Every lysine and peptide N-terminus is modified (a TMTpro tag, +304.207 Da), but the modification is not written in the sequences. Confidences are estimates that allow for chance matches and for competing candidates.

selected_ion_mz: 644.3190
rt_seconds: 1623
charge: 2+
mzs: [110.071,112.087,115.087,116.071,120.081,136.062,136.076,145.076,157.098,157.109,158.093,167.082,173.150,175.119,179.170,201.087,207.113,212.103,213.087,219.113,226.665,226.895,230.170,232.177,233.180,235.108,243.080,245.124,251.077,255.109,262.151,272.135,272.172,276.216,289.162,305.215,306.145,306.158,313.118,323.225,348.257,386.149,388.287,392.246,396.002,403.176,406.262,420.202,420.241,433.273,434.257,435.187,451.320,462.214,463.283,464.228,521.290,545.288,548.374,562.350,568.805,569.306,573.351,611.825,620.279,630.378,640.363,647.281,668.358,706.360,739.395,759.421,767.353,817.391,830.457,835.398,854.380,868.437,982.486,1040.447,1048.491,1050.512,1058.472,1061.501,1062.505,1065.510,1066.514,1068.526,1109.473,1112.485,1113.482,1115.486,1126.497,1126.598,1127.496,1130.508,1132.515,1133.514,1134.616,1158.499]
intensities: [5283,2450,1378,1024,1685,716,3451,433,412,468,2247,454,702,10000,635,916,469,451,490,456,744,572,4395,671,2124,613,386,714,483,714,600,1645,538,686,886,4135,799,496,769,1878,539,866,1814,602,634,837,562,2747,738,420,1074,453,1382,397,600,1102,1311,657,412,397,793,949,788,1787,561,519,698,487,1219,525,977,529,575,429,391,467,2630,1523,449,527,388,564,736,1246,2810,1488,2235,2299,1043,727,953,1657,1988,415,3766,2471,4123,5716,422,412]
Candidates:
* ESFAEMNR: 99%
Calculated monoisotopic mass: 1286.6250 Da; Explained intensity: 31%; Bond coverage: 7 of 7
Fragment matches:
y1+: 175.12
y2+: 289.16
y3+: 420.20
y5+: 620.28
y6+: 767.35
y7+: 854.38
b1+: 434.26
b2+: 521.29
b3+: 668.36
b4+: 739.40
b5+: 868.44
y1-H2O+: 157.11
y1-NH3+: 158.09
y2-NH3+: 272.14
y3-NH3+: 403.18
a1+: 406.26
a3+: 640.36
internal SFA: 306.15
internal SFAE: 435.19
immonium R-NH3: 112.09
immonium F: 120.08
intact tag: 305.22

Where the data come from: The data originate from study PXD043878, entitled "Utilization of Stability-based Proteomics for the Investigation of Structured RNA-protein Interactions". The biological material was derived from Homo sapiens. LNCaP nuclear lysates treated with RNA ligands; SPROX, TPP or triple helix pulldown; iFASP digestion, TMT 16-plex labelling, offline C18 cleanup; LC-MS/MS on Orbitrap Exploris 480. Recorded for this sample: strain: LNCaP; material: nuclear lysate. Digested with trypsin. MS instrument: Orbitrap Exploris 480 | fragmentation: HCD.